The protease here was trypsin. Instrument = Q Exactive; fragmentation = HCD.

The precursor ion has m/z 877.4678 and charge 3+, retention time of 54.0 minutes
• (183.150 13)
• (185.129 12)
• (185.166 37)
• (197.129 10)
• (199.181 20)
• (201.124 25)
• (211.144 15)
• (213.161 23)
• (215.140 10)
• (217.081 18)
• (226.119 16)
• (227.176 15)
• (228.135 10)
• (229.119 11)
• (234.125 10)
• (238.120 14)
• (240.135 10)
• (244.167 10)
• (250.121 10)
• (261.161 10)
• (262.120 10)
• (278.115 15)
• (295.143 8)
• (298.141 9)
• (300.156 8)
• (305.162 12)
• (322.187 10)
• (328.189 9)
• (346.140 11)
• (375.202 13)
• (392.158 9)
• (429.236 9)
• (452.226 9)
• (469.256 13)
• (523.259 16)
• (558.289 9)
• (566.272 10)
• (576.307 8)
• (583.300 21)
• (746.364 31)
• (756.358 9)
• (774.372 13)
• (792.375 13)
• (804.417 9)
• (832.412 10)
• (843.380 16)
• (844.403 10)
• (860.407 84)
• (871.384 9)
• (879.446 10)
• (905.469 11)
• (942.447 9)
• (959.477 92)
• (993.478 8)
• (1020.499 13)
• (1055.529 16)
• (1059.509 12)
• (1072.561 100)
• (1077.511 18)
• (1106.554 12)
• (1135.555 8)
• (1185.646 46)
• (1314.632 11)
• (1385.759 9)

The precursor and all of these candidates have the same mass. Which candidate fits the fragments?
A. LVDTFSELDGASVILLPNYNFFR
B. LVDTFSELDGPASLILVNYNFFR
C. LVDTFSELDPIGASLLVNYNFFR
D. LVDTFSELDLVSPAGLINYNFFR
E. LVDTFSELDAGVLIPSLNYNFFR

Answer B: LVDTFSELDGPASLILVNYNFFR. How many b and y ions does each candidate match? 13 for A, 17 for B, 15 for C, 12 for D and 12 for E.

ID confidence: 0.90
Fragment ions:
185.166: a2
199.181: int LI-28
201.124: int SL
213.161: b2
217.081: int DT
226.119: int GPA
227.176: int LI
229.119: int LD
234.125: int NF-28
250.121: int NY-28
262.120: int NF
278.115: int NY
295.143: int FF
305.162: y2-17
322.187: y2
328.189: b3
392.158: int NYN
429.236: b4
452.226: y3-17
469.256: y3
558.289: b5-18
566.272: y4-17
576.307: b5
583.300: y4
746.364: y5
774.372: b7-18
792.375: b7
843.380: y6-17
860.407: y6
905.469: b8
942.447: y7-17
959.477: y7
1020.499: b9
1055.529: y8-17
1059.509: b10-18
1072.561: y8
1077.511: b10
1185.646: y9
1314.632: b13-18
1385.759: y11